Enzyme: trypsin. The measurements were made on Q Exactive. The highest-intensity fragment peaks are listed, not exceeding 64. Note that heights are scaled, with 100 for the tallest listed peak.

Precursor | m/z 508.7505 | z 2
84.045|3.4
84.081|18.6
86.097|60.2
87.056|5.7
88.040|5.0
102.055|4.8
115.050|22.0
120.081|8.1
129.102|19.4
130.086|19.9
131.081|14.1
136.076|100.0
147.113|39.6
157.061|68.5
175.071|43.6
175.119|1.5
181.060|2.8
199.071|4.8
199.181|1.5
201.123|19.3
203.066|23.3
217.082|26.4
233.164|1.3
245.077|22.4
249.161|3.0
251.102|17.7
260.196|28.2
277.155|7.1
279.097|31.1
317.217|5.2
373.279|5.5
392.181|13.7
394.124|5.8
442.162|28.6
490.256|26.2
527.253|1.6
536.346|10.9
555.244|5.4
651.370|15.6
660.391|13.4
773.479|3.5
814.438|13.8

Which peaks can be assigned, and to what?
84.081 is imm K-NH3 | 86.097 is imm L/I | 88.040 is imm D | 129.102 is y1-H2O | 130.086 is y1-NH3 | 136.076 is imm Y | 147.113 is y1 | 175.071 is a2 | 203.066 is b2 | 249.161 is int YL-CO | 251.102 is int DY-CO | 260.196 is y2 | 277.155 is int YL | 279.097 is int DY | 373.279 is y3 | 392.181 is int DYL | 394.124 is int DYD | 442.162 is int YDY | 536.346 is y4 | 555.244 is int YDYL | 651.370 is y5 | 814.438 is y6

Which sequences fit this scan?
1) SDYDYLIK | almost certain

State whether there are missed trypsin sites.
No.

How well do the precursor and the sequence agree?
From the calculated m/z, 508.7504, an error of +0.2 ppm follows.

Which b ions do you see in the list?
b2.

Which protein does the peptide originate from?
Ras-related protein RABE1d (RABE1D, Q9LZD4), residues 10 to 17; number of other genes with the same peptide: 1.